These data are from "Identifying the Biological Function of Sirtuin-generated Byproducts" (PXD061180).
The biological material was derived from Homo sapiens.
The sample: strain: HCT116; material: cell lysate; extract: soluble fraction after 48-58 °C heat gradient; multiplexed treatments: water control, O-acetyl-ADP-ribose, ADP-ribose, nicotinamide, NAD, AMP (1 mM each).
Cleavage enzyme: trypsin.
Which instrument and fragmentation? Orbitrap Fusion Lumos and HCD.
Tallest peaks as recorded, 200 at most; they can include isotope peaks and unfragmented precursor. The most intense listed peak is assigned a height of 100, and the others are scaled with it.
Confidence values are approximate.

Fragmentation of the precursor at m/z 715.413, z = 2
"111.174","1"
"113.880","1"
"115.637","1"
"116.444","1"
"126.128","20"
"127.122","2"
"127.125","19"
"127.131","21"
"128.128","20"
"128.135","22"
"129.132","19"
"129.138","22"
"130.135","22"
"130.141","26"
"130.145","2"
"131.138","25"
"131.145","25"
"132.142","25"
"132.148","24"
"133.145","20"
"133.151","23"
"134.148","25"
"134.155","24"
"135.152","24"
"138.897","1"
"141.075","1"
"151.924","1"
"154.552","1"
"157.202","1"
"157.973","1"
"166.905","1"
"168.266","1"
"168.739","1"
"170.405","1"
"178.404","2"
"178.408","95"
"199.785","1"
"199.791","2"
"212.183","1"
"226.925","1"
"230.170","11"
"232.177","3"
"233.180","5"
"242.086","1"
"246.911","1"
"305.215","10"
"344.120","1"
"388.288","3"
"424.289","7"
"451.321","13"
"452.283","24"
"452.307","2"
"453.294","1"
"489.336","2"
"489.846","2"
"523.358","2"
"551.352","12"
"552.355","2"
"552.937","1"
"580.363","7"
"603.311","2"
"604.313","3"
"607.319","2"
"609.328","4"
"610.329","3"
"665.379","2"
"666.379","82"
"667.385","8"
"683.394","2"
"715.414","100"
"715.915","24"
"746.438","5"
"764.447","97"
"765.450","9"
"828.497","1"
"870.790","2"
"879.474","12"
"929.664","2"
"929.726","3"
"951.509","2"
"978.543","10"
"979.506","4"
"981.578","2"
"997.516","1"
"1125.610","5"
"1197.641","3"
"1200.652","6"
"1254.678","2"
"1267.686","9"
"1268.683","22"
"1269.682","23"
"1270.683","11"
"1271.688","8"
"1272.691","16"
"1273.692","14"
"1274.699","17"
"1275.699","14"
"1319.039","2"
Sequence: [TMTpro]-FVDPSEK[TMTpro]
Match confidence: high, 95%
Modifications: a TMTpro tag on the N-terminus and a TMTpro tag on K7; Chemical formula: C53[13C]14H106N10[15N]4O19; Theoretical neutral mass: 1428.8110 Da; Backbone bonds with an ion: 5 of 6; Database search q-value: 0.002; Protein match: Glycine--tRNA ligase (GARS1, P41250); Protein positions: 354-360; Cleavage: one end was not made by the enzyme; Residues the ladder does not order: P4-S5
Identified fragments:
precursor(2+): 715.414
y4: 764.447
b3: 666.379
reporter: 130.141
reporter: 131.138
reporter: 134.148
reporter: 132.142
reporter: 131.145
reporter: 135.152
reporter: 132.148
reporter: 134.155
b1: 452.283
precursor(2+)+i: 715.915
reporter: 133.151
reporter: 128.135
reporter: 130.135
reporter: 129.138
reporter: 127.131
reporter: 126.128
reporter: 128.128
reporter: 133.145
reporter: 129.132
reporter: 127.125
y1: 451.321
y5: 879.474
b2: 551.352
y6: 978.543
intact tag: 305.215
y4+i: 765.450
b3+i: 667.385
a1: 424.289
y2: 580.363
y4-H2O: 746.438
b6: 979.506
reporter: 130.145
a6: 951.509
a2: 523.358
b2+i: 552.355
reporter: 127.122